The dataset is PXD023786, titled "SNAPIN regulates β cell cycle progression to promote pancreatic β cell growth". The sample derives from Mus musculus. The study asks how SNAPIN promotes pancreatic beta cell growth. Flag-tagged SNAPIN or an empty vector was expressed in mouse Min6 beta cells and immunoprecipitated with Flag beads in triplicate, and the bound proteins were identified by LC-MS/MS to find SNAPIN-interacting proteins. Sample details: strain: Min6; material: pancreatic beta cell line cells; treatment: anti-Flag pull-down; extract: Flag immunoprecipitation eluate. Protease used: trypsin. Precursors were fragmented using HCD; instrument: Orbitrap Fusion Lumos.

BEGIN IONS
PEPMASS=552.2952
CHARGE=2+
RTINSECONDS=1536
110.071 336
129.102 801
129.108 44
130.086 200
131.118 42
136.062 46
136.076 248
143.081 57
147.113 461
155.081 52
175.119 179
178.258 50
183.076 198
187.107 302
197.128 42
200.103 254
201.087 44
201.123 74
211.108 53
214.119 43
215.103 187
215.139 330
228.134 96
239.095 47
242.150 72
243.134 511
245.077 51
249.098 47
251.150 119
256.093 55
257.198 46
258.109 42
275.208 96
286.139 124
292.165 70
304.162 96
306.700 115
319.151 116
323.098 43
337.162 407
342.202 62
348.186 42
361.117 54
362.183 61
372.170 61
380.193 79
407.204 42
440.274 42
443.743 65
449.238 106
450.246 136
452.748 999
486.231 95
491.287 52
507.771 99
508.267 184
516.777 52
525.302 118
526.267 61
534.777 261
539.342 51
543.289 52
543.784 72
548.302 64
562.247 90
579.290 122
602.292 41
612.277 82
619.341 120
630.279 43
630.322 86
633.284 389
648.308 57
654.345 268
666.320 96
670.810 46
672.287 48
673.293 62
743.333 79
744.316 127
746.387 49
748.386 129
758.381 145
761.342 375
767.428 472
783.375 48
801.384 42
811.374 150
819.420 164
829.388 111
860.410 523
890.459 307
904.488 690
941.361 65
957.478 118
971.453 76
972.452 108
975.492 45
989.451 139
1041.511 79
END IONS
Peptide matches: {"AQHLESYKK": "confident"}
Modifications: none | Calculated mass: 1102.5771 Da | Mass error: -1.1 ppm | From protein: Dysbindin (Dtnbp1, Q91WZ8) | Order not shown by the fragments: none
Fragment matches:
- 147.113: y1
- 275.208: y2
- 525.302: y4
- 654.345: y5
- 767.428: y6
- 904.488: y7
- 452.748: y7^2
- 516.777: y8^2
- 200.103: b2
- 337.162: b3
- 450.246: b4
- 579.290: b5
- 666.320: b6
- 829.388: b7
- 957.478: b8
- 129.102: y1-H2O
- 130.086: y1-NH3
- 257.198: y2-H2O
- 443.743: y7-H2O^2
- 507.771: y8-H2O^2
- 183.076: b2-NH3
- 319.151: b3-H2O
- 648.308: b6-H2O
- 811.374: b7-H2O
- 801.384: a7
- 543.289: precursor-H2O^2
- 543.784: precursor-NH3^2
- 215.139: int. LE-CO
- 243.134: int. LE
- 251.150: int. HL
- 292.165: int. YK
- 362.183: int. HLE-H2O
- 380.193: int. HLE
- 110.071: imm. H
- 136.076: imm. Y